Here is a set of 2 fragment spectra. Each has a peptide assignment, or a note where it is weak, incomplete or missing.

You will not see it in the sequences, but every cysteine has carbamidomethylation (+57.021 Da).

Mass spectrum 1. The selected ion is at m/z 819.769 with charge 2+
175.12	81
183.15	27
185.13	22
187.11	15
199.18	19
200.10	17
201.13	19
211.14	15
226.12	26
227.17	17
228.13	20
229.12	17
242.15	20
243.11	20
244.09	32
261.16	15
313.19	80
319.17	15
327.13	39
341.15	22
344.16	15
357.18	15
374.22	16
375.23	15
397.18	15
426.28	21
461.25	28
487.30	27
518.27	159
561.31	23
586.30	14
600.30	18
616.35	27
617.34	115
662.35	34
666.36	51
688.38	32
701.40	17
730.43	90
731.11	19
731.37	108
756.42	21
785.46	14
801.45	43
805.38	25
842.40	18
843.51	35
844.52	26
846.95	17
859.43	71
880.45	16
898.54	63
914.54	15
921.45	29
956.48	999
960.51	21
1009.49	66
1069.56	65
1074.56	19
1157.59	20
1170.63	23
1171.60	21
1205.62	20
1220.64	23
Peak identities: -
Best match: no peptide assigned
Observed mass: 1637.523 Da

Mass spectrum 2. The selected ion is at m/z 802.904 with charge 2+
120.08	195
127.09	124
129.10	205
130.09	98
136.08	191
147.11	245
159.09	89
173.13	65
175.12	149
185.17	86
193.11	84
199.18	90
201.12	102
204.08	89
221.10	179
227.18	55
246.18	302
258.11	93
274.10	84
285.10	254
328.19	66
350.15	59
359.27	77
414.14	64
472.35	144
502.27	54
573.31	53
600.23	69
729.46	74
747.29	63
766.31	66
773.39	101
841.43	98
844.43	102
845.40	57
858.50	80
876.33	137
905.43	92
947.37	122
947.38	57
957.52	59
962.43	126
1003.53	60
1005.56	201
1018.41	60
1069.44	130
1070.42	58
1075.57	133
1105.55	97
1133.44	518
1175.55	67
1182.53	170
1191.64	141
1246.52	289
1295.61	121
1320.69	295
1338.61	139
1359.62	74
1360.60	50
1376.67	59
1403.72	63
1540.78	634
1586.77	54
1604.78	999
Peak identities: -
Best match: no reliable match
Observed mass: 1603.793 Da

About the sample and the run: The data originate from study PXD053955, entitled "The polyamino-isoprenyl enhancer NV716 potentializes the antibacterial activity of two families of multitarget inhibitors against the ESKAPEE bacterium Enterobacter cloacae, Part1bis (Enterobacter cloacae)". The specimen is from Enterobacter cloacae. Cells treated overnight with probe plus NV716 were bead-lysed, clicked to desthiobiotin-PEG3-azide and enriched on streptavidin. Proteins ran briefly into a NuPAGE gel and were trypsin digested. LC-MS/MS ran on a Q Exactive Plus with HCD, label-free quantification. Peptides were produced with trypsin as the protease. Spectrometer: Q Exactive Plus. Peaks come from MaxQuant's processed lists, in which most multiply charged fragments are given as 1+.